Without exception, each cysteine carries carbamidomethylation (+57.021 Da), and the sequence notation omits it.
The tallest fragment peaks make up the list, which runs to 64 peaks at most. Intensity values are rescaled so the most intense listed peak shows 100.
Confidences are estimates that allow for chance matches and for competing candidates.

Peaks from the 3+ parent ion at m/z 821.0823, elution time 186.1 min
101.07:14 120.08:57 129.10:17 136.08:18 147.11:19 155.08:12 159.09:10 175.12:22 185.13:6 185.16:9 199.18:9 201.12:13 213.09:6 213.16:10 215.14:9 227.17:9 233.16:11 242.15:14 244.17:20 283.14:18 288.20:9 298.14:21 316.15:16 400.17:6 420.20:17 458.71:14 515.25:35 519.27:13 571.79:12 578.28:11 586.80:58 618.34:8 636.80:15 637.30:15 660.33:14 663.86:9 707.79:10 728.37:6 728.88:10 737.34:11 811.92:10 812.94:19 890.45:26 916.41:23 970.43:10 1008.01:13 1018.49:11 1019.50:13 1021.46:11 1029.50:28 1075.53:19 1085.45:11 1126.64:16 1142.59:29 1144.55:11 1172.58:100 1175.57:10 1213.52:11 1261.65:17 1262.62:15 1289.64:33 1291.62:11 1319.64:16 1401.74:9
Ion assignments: 175.12 is y1 | 420.20 is y4 | 519.27 is y5 | 618.34 is y6 | 890.45 is y9 | 1018.49 is y10 | 1075.53 is y11 | 1172.58 is y12 | 586.80 is y12++ | 1319.64 is y13 | 660.33 is y13++ | 916.41 is b8 | 458.71 is b8++ | 1029.50 is b9 | 515.25 is b9++ | 1142.59 is b10 | 571.79 is b10++ | 1289.64 is b11 | 578.28 is y12-NH3++ | 1144.55 is y22-NH3++ | 400.17 is b7-H2O++ | 636.80 is b11-NH3++ | 1261.65 is a11 | 155.08 is int(PG) | 185.16 is int(VL-CO) | 199.18 is int(LL-CO) | 213.16 is int(VL) | 227.17 is int(LL) | 283.14 is int(PGQ) | 101.07 is immonium Q | 120.08 is immonium F | 637.30 is b11-NH3++ isotope | 1019.50 is y10 isotope
Top candidate: RMPGQCSVLLFPGQGSQVVGMGR
Posterior probability: 0.99
Modified residues: only the fixed ones; Molecular formula: C104H173N33O30S3; Error: +2.5 ppm; Measured neutral mass: 2460.225 Da; Order taken from the database: R1-V8, G15-Q17, G20-G22

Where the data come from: The sample material stems from Homo sapiens. The sample: material: cell line; strain: SKOV3IP1. Digestion was done with trypsin. Fragmentation | HCD.